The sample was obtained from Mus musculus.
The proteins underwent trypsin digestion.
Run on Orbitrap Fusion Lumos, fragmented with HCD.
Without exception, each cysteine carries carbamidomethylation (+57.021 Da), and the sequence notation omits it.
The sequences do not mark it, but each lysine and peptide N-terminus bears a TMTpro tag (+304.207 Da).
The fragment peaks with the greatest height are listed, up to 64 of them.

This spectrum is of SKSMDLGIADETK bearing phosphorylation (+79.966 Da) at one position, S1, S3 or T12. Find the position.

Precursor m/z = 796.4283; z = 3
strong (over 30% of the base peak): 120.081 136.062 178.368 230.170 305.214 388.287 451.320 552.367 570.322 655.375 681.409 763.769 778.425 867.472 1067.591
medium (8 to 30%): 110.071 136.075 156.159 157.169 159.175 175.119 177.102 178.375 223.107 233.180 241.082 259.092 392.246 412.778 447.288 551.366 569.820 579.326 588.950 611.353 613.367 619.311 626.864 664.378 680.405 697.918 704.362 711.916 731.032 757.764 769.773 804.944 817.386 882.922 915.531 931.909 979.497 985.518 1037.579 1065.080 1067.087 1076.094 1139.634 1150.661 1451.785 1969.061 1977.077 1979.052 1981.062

S3 accounts for b1 at 392.246 and b2(2+) at 412.778, which S1 cannot do. On the basis of y2 at 552.367, y3 at 681.409 and y5 at 867.472, the site that fits is S3, not T12. Modified at S3: SKS[Phospho]MDLGIADETK.

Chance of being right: 99%
Peaks accounted for: 451.32 (y1) | 552.37 (y2) | 681.41 (y3) | 867.47 (y5) | 1037.58 (y7) | 1150.66 (y8) | 392.25 (b1) | 412.78 (b2(2+)) | 619.31 (b5(2+)) | 704.36 (b7(2+)) | 664.38 (y3-17) | 778.43 (y4-18) | 447.29 (b3-98(2+)) | 1139.63 (b5-98) | 570.32 (b5-98(2+)) | 626.86 (b6-98(2+)) | 655.38 (b7-98(2+)) | 711.92 (b8-98(2+)) | 804.94 (b10-98(2+)) | 763.77 (precursor-98(3+)) | 305.21 (cleaved tag)